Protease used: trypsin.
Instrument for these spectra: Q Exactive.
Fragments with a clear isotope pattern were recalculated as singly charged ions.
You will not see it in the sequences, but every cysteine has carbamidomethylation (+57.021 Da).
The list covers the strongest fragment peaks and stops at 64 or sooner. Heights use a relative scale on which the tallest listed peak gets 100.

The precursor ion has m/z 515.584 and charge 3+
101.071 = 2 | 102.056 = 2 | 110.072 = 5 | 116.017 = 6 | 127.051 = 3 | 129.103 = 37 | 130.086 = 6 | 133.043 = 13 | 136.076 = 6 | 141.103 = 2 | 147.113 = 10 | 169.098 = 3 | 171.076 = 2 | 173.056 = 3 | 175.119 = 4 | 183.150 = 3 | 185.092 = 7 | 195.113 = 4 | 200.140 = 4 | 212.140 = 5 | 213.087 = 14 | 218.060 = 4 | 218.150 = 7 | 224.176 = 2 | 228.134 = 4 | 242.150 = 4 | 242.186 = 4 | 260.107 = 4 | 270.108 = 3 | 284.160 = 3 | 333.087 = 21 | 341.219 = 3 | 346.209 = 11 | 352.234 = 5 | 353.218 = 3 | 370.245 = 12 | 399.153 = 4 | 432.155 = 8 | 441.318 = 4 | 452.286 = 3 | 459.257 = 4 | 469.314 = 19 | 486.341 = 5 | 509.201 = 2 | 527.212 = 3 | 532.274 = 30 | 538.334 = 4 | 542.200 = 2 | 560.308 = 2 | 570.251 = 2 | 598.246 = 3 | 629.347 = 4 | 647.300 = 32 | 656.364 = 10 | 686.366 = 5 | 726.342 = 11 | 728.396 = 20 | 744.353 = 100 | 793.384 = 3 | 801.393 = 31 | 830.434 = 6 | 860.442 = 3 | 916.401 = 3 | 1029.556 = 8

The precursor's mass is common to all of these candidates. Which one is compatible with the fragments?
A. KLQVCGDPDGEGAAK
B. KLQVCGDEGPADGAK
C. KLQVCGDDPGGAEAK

KLQVCGDPDGEGAAK, candidate A.

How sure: 99%
Peaks accounted for: 744.353 -> y8 | 129.103 -> y1-H2O | 647.300 -> y7 | 801.393 -> b7 | 532.274 -> y6 | 333.087 -> internal-CGD | 469.314 -> b4 | 213.087 -> internal-DP | 133.043 -> immonium C(cam) | 370.245 -> b3 | 726.342 -> y8-H2O | 346.209 -> y4 | 147.113 -> y1 | 432.155 -> internal-VCGD | 185.092 -> internal-DP-CO | 218.150 -> y2 | 130.086 -> y1-NH3 | 352.234 -> b3-H2O | 686.366 -> b6 | 242.150 -> internal-LQ | 200.140 -> y2-H2O | 218.060 -> internal-CG | 441.318 -> a4 | 629.347 -> b5 | 260.107 -> internal-VC | 228.134 -> internal-QV | 242.186 -> b2 | 399.153 -> internal-PDGE | 452.286 -> b4-NH3 | 916.401 -> y10 | 527.212 -> internal-PDGEGA | 341.219 -> internal-LQV | 173.056 -> internal-GD | 270.108 -> internal-GDP | 353.218 -> b3-NH3 | 101.071 -> immonium Q | 224.176 -> b2-H2O | 102.056 -> immonium E